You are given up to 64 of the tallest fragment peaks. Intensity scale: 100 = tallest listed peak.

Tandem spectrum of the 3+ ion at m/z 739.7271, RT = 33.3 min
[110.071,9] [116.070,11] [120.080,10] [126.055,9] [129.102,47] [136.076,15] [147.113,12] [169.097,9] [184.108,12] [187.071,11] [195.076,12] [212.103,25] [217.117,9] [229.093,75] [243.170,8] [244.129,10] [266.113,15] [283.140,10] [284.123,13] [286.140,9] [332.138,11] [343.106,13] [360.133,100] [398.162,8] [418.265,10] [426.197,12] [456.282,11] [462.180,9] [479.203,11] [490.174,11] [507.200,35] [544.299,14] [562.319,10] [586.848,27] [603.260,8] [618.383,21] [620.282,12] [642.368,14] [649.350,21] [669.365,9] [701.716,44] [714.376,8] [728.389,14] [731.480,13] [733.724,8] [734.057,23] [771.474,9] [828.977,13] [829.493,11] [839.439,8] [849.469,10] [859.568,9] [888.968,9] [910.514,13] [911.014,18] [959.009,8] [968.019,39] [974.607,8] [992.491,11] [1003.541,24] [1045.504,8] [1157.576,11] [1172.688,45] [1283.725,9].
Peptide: NPADYDKIQPTDKISITGLK (prob. 0.99)
Modifications: none | Molecular formula: C98H161N25O33 | Precursor mass error: -4.2 ppm | Cleavages seen: 12 of 19 | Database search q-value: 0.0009 | Organism: Diaphorina citri | Neutral mass: 2216.159 Da
Annotation: y1 147.113, y4 418.265, y6 618.383, y7 731.480, y8 859.568, y11 1172.688, y11²⁺ 586.848, y14²⁺ 771.474, y15²⁺ 828.977, y16²⁺ 910.514, y17²⁺ 968.019, y18²⁺ 1003.541, y18³⁺ 669.365, y19³⁺ 701.716, b2 212.103, b3 283.140, b4 398.162, b9 1045.504, y1-H2O 129.102, y2-NH3 243.170, y12-NH3 1283.725, y12-NH3²⁺ 642.368, y17-H2O²⁺ 959.009, b2-NH3 195.076, b3-NH3 266.113, a2 184.108, parent-H2O³⁺ 733.724, parent-NH3³⁺ 734.057, internal-PAD 284.123, Imm-Y 136.076, y16²⁺ iso1 911.014

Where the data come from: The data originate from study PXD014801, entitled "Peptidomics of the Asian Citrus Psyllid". Source species: Diaphorina citri. Protease: none. Instrument = Orbitrap Fusion Lumos.